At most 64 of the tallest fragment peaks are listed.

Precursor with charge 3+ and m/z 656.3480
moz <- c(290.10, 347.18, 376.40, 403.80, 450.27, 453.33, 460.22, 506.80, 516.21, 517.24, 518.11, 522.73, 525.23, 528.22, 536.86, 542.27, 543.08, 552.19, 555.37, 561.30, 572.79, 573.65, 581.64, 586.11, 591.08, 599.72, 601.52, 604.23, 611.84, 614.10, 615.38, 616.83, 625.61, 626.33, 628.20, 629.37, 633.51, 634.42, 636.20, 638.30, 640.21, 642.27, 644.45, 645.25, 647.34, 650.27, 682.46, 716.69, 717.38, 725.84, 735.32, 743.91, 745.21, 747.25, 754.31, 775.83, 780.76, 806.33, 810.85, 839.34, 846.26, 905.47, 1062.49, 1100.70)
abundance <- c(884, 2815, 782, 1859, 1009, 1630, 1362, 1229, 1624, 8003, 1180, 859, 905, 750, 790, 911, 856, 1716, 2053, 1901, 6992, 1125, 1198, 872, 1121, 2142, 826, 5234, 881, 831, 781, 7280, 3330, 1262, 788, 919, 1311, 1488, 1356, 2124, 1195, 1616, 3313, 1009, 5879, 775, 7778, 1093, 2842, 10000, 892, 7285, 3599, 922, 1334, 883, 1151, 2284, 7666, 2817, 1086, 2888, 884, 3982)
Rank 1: [TMT6plex]-TASFVAVDTELSGLGDR - 0.99
Molecular formula: C82[13C]4H140N21[15N]O30 | Error: +0.6 ppm | From protein: Target of EGR1 protein 1 (Toe1, Q9D2E2) | Precursor neutral mass: 1966.022 Da
Peak assignments: 290.10 y2, 347.18 y3, 460.22 y4, 517.24 y5, 604.23 y6, 717.38 y7, 1062.49 y10, 616.83 y12^2, 735.32 b5, 806.33 b6, 905.47 b7, 561.30 b9^2, 625.61 b10^2, 682.46 b11^2, 725.84 b12^2, 754.31 b13^2, 810.85 b14^2, 839.34 b15^2, 650.27 precursor-H2O^3, 518.11 y5 M+1

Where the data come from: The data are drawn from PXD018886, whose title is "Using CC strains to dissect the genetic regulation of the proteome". Species sampled: Mus musculus. Conditions of this sample: material: liver; strain: Collaborative Cross inbred strains (mixed); mixed: 10 Collaborative Cross mice of both sexes plus pooled reference channel. Digestion was done with trypsin. Spectra from Orbitrap Fusion Lumos, fragmentation method CID. Fragments were measured at unit resolution, so match them within 0.5 m/z.